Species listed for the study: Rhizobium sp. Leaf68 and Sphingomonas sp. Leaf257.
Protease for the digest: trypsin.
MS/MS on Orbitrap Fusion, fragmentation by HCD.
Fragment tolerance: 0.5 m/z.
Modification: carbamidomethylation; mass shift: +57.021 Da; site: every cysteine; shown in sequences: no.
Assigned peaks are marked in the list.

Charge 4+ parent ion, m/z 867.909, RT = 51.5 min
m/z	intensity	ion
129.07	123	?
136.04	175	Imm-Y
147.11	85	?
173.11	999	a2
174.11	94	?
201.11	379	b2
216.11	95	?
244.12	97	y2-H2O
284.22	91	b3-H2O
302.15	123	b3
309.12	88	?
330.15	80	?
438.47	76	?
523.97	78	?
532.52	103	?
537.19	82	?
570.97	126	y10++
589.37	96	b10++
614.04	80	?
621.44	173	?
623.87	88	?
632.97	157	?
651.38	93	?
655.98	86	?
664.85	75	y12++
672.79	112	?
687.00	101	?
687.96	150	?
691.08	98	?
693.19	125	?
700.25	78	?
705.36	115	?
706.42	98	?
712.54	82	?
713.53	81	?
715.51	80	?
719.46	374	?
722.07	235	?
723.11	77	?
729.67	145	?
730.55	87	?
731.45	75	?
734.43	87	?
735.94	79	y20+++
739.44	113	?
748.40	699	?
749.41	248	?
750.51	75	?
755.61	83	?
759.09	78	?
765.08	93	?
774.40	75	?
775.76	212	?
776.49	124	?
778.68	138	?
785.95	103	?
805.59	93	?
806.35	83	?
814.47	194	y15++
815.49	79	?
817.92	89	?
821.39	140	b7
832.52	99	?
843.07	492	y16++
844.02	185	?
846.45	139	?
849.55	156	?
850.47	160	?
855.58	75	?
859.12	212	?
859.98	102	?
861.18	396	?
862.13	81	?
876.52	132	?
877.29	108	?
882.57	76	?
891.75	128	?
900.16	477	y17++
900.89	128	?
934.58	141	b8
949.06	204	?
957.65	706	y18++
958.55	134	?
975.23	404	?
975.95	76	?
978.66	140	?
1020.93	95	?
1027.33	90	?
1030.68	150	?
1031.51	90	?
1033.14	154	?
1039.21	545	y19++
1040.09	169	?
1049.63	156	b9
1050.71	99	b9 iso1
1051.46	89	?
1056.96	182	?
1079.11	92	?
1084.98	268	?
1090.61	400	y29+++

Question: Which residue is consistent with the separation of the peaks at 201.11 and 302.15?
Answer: Subtraction gives 101.04, which matches the residue mass of threonine (T) (101.05).

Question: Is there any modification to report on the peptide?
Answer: No, nothing to report.

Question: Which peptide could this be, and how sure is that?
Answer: SITAYRELDQSQYDNGGQNSTTFKPNGSFSR, 0.99

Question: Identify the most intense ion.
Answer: m/z 173.11 is labelled a2, which refers to the first 2 residues (SI), charge 1+, minus CO.